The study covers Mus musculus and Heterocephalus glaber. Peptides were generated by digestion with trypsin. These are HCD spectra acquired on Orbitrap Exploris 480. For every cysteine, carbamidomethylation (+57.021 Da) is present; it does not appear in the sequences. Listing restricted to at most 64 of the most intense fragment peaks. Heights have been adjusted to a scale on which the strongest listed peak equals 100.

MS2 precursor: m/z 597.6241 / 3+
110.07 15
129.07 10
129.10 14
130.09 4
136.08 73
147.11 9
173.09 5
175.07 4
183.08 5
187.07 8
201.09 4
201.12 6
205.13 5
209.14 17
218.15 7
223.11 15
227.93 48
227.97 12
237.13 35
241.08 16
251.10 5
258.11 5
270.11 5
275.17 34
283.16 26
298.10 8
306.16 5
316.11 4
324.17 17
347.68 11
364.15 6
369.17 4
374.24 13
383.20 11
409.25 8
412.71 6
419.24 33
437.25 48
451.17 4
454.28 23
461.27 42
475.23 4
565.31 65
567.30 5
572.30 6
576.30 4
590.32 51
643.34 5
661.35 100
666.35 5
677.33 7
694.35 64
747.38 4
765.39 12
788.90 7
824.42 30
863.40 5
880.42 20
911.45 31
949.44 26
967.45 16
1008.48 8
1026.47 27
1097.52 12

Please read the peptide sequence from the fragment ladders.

Precursor (3+) at m/z 597.6241: neutral mass 1789.850 Da.

y series, read from the C-terminus, beginning at water plus a proton (19.018):
y1 147.11: +128.09 = K
y2 218.15: +71.04 = A
y3 275.17: +57.02 = G
y4 374.24: +99.07 = V
y5 461.27: +87.03 = S
y6 590.32: +129.05 = E
y7 661.35: +71.03 = A
y8 824.42: +163.07 = Y
y9 911.45: +87.03 = S
y10 1026.47: +115.02 = D
y11 1097.52: +71.05 = A
MH+ minus the last y ion: 693.34 = a stretch that the mass alone does not identify

b fragments, read from the N-terminus, starting with one proton (1.007):
b2 237.13: +236.12 = perhaps H + V (order unknown)
b3 324.17: +87.04 = S
b4 437.25: +113.08 = L/I
b5 565.31: +128.06 = Q
b6 694.35: +129.04 = E
b7 765.39: +71.04 = A
b8 880.42: +115.03 = D
b9 967.45: +87.03 = S

Result: (236.12 Da)SLQEADSYAESVGAK, incomplete where a mass is shown. Read L as L or I.

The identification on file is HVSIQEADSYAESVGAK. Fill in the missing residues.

236.12 Da is HV, whose residues add up to 236.127.
Total: 1789.848 Da calculated, 1789.850 Da from the precursor.

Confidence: secure, 99%
Annotated peaks: H immonium (110.07) | internal-GA (129.07) | y1-H2O+ (129.10) | y1-NH3+ (130.09) | Y immonium (136.08) | y1+ (147.11) | internal-EA-CO (173.09) | internal-EA-H2O (183.08) | internal-AD (187.07) | internal-EA (201.09) | y2-NH3+ (201.12) | a2+ (209.14) | y2+ (218.15) | internal-SY-CO (223.11) | b2+ (237.13) | internal-SY (251.10) | internal-QE (258.11) | y3+ (275.17) | b5++ (283.16) | internal-EAD-H2O (298.10) | b3-H2O+ (306.16) | internal-EAD (316.11) | b3+ (324.17) | b6++ (347.68) | internal-YAE (364.15) | y4+ (374.24) | b7++ (383.20) | a4+ (409.25) | y8++ (412.71) | b4-H2O+ (419.24) | b4+ (437.25) | y5+ (461.27) | b5+ (565.31) | y6-H2O+ (572.30) | y6+ (590.32) | y7-H2O+ (643.34) | y7+ (661.35) | b6+ (694.35) | b7-H2O+ (747.38) | b7+ (765.39) | y8+ (824.42) | b8+ (880.42) | y9+ (911.45) | b9-H2O+ (949.44) | b9+ (967.45) | y10+ (1026.47) | y11+ (1097.52)